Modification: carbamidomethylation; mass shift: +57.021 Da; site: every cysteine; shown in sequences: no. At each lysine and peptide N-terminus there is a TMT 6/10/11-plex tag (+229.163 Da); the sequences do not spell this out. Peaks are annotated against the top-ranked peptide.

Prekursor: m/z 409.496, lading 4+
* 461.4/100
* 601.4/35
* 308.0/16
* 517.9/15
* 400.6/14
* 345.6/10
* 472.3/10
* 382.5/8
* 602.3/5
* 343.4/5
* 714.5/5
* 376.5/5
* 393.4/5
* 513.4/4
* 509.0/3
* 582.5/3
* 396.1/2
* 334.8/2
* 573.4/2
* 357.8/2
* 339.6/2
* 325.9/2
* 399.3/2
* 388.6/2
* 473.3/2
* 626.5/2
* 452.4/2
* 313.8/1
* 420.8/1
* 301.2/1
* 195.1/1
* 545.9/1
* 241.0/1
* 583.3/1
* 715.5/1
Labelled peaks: y2 +HK = 513.4, y6^2+ = 461.4, y6^3+ = 308.0, y7^2+ +I = 517.9, y7^3+ = 345.6, y8^2+ +E = 582.5, b1 +L = 343.4, b2 +E = 472.3, b3 +E = 601.4, b4 +I = 714.5, y7-H2O^2+ = 509.0, b2 isotope = 473.3, b3 isotope = 602.3, b4 isotope = 715.5
Proposed peptide: LEEITGHLHK, confident
Modified residues: only the fixed ones
Share of listed intensity explained: 78%
Backbone bonds with an ion: 5 of 9
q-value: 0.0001
Observed mass: 1633.955 Da

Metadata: The sample was taken from Homo sapiens. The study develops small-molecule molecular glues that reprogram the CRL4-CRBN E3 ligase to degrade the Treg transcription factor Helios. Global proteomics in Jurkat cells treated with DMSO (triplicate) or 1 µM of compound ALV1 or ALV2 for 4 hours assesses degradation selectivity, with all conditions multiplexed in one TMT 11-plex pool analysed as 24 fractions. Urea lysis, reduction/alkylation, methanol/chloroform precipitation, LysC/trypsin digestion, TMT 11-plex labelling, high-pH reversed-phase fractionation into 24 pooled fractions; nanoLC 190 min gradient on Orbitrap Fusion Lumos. The sample: run type: fraction series; strain: Jurkat; material: cells; health: T-cell acute lymphoblastic leukemia cell line; time: 4 hours; tmt channels: vehicle (DMSO) x3, ALV1 1 µM, ALV2 1 µM; fraction: 11. Protein digestion was performed with trypsin. Mass spectrometer: Orbitrap Fusion Lumos. Fragmentation method: CID. Fragments were measured at unit resolution, so match them within 0.5 m/z.